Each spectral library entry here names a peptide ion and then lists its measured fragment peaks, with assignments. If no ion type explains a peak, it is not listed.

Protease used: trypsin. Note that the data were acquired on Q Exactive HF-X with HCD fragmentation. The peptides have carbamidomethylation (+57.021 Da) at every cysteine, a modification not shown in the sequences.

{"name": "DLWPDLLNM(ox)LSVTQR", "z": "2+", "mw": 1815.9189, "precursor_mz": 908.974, "peak_list": {"159.094": [100, "immonium W"], "175.122": [9, "y1"], "201.126": [14, "a2"], "229.121": [13, "b2"], "326.174": [16, "int. PDL"], "404.231": [21, "y3"], "415.199": [9, "b3"], "590.334": [23, "y5"], "669.879": [10, "y12-CH4SO^2"], "701.880": [67, "y12^2"], "703.423": [9, "y6"], "794.921": [22, "y13^2"], "964.490": [32, "y8"], "1077.572": [13, "y9"], "1305.704": [8, "y11"], "1338.756": [16, "y12-CH4SO"], "1402.752": [45, "y12"]}}
P(correct): 90%

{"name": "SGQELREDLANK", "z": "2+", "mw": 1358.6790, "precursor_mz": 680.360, "peak_list": {"101.073": [15, "immonium Q"], "129.104": [100, "y1-H2O"], "130.089": [27, "y1-NH3"], "145.063": [8, "b2"], "147.115": [51, "y1"], "158.094": [5, "int. GQ-CO"], "186.090": [5, "int. GQ"], "243.148": [6, "y2-H2O"], "244.132": [30, "y2-NH3"], "261.159": [76, "y2"], "273.123": [16, "b3"], "332.198": [23, "y3"], "402.169": [9, "b4"], "445.283": [43, "y4"], "458.219": [12, "b8^2"], "514.760": [7, "b9^2"], "608.327": [7, "y10^2"], "636.840": [8, "y11^2"], "671.354": [51, "b6"], "671.846": [61, "parent-NH3^2"], "828.433": [67, "y7-NH3"], "915.429": [73, "b8"], "958.548": [10, "y8"], "1028.515": [38, "b9"], "1069.576": [6, "y9-H2O"], "1070.565": [7, "y9-NH3"], "1071.559": [19, "a10"], "1099.553": [80, "b10"], "1196.565": [5, "b11-NH3"], "1213.594": [45, "b11"], "1214.586": [47, "b11 isotope"]}}
P(correct): 99%

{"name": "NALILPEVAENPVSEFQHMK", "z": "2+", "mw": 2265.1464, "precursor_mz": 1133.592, "peak_list": {"158.094": [4, "a2"], "186.090": [14, "b2"], "227.106": [4, "int. PE"], "227.178": [5, "int. LI"], "271.180": [19, "a3"], "298.217": [4, "int. ALI"], "299.175": [100, "b3"], "326.175": [6, "int. PEV"], "384.266": [7, "a4"], "395.234": [9, "b4-NH3"], "412.261": [89, "b4"], "415.218": [5, "y3"], "497.349": [8, "a5"], "508.318": [5, "b5-NH3"], "525.347": [16, "b5"], "526.257": [5, "y4-NH3"], "543.275": [3, "y4"], "640.302": [5, "int. PEVAEN"], "690.348": [5, "y5"], "819.392": [4, "y6"], "862.912": [3, "y15-NH3^2"], "871.425": [25, "y15^2"], "906.422": [10, "y7"], "927.969": [14, "y16^2"], "1102.550": [20, "y9"], "1216.591": [12, "y10"], "1345.636": [8, "y11"], "1416.677": [14, "y12"], "1515.753": [5, "y13"], "1724.804": [3, "y15-NH3"], "1741.842": [57, "y15"], "1854.942": [9, "y16"]}}
P(correct): 99%